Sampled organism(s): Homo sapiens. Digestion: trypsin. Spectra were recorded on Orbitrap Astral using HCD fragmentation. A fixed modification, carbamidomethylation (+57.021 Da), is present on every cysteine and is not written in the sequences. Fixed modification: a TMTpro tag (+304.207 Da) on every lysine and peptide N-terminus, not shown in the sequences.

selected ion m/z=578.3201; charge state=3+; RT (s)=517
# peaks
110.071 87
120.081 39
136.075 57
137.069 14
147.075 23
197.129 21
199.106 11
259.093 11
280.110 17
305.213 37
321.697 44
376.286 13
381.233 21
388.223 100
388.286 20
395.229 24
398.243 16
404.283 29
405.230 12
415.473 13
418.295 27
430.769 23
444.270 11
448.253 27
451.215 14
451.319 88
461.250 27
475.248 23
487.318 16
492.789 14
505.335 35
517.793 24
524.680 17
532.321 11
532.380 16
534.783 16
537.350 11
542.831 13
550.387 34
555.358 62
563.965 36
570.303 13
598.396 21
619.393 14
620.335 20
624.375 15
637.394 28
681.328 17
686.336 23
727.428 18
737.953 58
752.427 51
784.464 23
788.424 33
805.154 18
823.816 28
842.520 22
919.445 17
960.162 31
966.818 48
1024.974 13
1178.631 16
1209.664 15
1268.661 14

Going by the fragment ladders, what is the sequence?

Precursor m/z = 578.3201, charge = 3+, neutral mass = 1731.938 Da.

y series, reading in from the C-terminus, initial value water plus a proton (19.018):
y1 451.319: +432.301 = K(+304.21)
y2 637.394: +186.075 = W
y3 784.464: +147.070 = F
Going from the last y ion to the whole peptide (MH+): 948.48 = a stretch that the mass alone does not identify

The b series goes from the N-terminus, and its starting value is a proton (1.007):
b1 404.283: +403.276 = V with the terminal +304.21
b2 505.335: +101.052 = T

b 505.335 plus y 784.464 differs from the neutral mass plus two protons by 444.15 = a stretch that the mass alone does not identify

Together the steps give VT<gap 444.15>FWK, with each open stretch written as its mass.

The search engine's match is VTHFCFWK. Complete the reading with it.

HFC(cam) weighs 444.158, for the gap of 444.15.
Peptide mass: 1731.942 Da (calculated).

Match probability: 99%
Peak identities:
451.319 y1
637.394 y2
784.464 y3
404.283 b1
505.335 b2
321.697 b3 2+
395.229 b4 2+
475.248 b5 2+
487.318 b2-H2O
624.375 b3-H2O
376.286 a1
110.071 imm(H)
120.081 imm(F)
305.213 intact tag